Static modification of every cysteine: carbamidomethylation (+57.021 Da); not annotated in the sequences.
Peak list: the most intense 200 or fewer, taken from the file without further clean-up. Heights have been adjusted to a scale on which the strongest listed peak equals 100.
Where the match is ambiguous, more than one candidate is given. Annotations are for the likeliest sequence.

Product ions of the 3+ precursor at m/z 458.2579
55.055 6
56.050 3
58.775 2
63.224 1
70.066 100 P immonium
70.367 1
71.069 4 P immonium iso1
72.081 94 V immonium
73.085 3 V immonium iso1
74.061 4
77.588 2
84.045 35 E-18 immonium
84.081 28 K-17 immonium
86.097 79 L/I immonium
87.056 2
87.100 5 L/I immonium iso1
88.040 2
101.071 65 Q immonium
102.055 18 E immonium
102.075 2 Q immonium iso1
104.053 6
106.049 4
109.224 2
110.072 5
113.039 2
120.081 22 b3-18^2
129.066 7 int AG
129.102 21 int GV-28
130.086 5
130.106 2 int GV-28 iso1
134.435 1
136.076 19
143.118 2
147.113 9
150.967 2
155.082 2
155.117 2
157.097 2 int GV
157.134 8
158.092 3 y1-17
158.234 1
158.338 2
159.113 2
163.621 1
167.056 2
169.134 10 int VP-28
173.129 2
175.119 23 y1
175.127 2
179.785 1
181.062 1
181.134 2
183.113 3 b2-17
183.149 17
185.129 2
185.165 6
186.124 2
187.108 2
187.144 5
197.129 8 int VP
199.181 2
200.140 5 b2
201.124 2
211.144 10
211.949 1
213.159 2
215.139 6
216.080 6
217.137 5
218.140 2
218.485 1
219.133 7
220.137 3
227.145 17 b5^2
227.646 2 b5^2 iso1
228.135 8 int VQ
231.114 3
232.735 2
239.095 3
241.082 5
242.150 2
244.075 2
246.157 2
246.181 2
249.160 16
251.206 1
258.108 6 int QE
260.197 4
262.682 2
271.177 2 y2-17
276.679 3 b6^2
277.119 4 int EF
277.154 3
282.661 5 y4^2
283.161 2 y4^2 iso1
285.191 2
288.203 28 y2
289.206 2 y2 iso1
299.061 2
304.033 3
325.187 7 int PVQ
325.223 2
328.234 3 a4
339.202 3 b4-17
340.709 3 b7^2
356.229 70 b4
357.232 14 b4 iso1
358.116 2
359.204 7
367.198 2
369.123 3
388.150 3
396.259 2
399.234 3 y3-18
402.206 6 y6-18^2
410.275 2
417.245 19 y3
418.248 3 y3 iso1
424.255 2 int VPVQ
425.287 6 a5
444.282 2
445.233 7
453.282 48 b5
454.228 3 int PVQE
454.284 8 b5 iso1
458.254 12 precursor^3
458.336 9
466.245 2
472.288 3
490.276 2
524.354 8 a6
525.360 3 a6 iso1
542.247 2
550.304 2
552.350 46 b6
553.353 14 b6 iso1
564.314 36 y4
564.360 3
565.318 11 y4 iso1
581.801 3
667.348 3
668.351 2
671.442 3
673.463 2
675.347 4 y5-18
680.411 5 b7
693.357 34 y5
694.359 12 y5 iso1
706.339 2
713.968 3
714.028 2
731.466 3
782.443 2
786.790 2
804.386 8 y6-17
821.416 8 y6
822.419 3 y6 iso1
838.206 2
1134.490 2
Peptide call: KAGVPVQEFEIR [0.99]
PTMs: none; Monoisotopic mass: 1371.7510 Da; Mass error: +0.6 ppm; Explained intensity: 76%; Cleavages seen: 9 of 11; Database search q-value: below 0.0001; Protein: aspartyl aminopeptidase (CNAG_01169, J9VNI6); Protein positions: 445-456; Precursor neutral mass: 1371.752 Da; Residues the ladder does not order: K1-A2, G3-V4

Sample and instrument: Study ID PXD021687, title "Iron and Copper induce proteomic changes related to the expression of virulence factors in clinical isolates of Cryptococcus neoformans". Taxonomy: Cryptococcus neoformans VNI. Cells were broken by bead beating in lysis buffer and the cytoplasmic extract was cleaned on a concentrator gel. Proteins were reduced, alkylated and digested in-gel with trypsin. Label-free nanoLC-MS/MS was run on an EASY-nLC1000 with a Q Exactive HF. Conditions of this sample: strain: clinical isolate 2807 (VNI); material: cytoplasmic protein extract of yeast cells; medium: minimal medium. Enzyme used for proteolysis: trypsin. The experiment used Q Exactive HF as its mass spectrometer.